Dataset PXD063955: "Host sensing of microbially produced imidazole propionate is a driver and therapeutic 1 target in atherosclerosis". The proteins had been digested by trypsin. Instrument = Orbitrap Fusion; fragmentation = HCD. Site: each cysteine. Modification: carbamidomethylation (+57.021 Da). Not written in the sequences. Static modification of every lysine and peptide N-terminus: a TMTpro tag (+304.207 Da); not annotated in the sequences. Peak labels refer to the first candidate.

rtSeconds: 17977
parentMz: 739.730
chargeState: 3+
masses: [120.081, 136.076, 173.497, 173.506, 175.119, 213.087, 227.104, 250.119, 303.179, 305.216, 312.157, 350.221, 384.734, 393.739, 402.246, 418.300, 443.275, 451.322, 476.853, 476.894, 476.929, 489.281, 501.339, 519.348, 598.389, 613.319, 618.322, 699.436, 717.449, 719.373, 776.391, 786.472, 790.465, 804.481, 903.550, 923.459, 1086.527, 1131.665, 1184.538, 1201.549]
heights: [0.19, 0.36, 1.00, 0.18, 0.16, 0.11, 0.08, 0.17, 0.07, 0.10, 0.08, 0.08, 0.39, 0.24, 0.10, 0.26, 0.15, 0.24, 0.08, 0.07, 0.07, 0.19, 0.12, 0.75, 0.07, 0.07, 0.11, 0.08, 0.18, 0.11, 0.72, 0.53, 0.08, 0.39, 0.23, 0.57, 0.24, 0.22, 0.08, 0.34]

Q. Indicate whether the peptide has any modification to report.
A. No, nothing to report.

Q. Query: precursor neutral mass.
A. 2216.168 Da; that is (m/z − 1.00728) times 3.

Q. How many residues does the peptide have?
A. Residue count: 17.

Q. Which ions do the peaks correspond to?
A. y(1) = 175.119, y(2) = 303.179, y(3) = 402.246, y(4) = 489.281, y(5) = 618.322, y(6) = 719.373, y(7) = 776.391, y(8) = 923.459, y(9) = 1086.527, y(10) = 1201.549, b(1) = 418.300, b(2) = 519.348, b(4) = 717.449, b(5) = 804.481, b(6) = 903.550, b(8) = 1131.665, b(2)-H2O = 501.339, b(3)-H2O = 598.389, b(4)-H2O = 699.436, b(5)-H2O = 786.472, int. PTSVLD = 613.319, F immonium = 120.081, Y immonium = 136.076, cleaved tag = 305.216

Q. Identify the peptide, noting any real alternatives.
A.
#1 LTPTSVLDYFGTESVQR (99%)

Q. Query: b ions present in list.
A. b1, b2, b4, b5, b6 and b8.

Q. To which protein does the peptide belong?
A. Replication factor C subunit 1 (Rfc1, P35601), residues 159 to 175.

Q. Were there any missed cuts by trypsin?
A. None.